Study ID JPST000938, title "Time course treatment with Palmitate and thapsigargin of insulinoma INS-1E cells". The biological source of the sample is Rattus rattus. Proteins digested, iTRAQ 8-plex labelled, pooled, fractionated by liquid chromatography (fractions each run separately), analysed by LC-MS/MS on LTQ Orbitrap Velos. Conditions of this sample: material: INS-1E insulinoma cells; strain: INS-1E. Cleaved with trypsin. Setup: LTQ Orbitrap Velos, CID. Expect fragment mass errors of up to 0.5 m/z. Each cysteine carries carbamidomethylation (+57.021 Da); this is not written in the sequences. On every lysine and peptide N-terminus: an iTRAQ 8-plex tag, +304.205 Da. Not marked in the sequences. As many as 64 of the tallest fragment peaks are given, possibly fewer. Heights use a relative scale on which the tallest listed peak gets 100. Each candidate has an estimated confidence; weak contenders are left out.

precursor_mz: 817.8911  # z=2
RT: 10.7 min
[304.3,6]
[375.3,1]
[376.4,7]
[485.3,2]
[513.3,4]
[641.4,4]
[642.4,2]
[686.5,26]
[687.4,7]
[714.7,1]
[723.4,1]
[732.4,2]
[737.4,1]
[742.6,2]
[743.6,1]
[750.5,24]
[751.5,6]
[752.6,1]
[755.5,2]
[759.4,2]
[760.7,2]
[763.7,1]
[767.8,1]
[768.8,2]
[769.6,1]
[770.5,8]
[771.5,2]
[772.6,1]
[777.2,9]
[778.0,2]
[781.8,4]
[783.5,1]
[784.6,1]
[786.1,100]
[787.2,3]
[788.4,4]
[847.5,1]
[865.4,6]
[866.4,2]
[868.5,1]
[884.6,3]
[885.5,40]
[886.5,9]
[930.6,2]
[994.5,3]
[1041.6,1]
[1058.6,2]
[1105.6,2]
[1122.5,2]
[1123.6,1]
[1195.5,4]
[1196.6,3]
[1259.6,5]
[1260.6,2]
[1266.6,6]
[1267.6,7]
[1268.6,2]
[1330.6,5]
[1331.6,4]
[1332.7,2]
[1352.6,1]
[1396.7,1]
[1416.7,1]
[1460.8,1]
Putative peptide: AHQEN[Deamidated]GM[Oxidation]LEER 99%
Mods: deamidation on N5 and oxidation on M7
Formula: C59[13C]7H107N20[15N]O25S
Theoretical neutral mass: 1633.7673 Da
Share of listed intensity explained: 37%
Protein: non-specific serine/threonine protein kinase (Pak4, F7FL63)
Residues: 111-121
Order taken from the database: G6-E9
Fragment matches:
304.3,y_2
750.5,y_6
865.4,y_7
994.5,y_8
1259.6,y_10
376.4,b_1
513.3,b_2
641.4,b_3
770.5,b_4
885.5,b_5
1460.8,b_10
732.4,y_6-H2O
642.4,b_3 13C
751.5,y_6 13C
771.5,b_4 13C
866.4,y_7 13C
886.5,b_5 13C
1260.6,y_10 13C